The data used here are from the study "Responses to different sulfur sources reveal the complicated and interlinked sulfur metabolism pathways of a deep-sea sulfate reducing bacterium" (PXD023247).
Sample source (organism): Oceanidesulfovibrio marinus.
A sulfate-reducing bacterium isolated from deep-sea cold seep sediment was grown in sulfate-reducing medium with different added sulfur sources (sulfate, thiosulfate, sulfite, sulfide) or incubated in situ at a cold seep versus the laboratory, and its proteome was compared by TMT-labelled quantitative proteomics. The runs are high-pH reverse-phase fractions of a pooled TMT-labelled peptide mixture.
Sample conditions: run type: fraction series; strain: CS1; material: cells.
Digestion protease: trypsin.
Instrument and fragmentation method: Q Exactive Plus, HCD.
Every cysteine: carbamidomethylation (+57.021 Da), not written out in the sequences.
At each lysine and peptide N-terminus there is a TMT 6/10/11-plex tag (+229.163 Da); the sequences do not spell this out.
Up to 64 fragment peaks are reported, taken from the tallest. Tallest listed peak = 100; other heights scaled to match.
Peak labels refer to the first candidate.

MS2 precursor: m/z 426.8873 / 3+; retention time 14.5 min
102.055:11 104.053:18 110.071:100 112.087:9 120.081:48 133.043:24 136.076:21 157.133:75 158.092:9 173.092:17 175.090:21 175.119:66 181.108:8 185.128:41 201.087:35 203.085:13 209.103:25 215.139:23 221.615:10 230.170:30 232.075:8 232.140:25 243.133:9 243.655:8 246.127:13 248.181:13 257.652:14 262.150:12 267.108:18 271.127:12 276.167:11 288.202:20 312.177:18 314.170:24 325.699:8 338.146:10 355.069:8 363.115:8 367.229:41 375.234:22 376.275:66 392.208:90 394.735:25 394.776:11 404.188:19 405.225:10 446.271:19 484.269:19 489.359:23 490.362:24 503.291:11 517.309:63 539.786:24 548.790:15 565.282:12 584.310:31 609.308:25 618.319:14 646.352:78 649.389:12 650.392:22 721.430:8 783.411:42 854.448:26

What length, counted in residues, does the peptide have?
8 residues.

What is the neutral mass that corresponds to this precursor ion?
It is 1277.640 Da, since (m/z − 1.00728) × 3 gives that value.

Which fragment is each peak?
y1 +R at 175.12 | y2 +S at 262.15 | y3 +L at 375.23 | y4 +Q at 503.29 | y5 +D at 618.32 | b1 +H at 367.23 | b2++ +F at 257.65 | y1-NH3 at 158.09 | M immonium at 104.05 | H immonium at 110.07 | R-NH3 immonium at 112.09 | F immonium at 120.08 | cleaved tag at 230.17

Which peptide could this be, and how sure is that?
1) HFM(+15.99)DQLSR (firm)

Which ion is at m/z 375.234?
The ion at m/z 375.234 is y3, corresponding to the last 3 residues (LSR), charge 1+.

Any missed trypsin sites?
The peptide contains none.

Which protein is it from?
phosphoglycolate phosphatase (DQK91_12025, A0A6P1ZIB3), residues 215 to 222.

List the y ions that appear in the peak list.
y1, y2, y3, y4 and y5.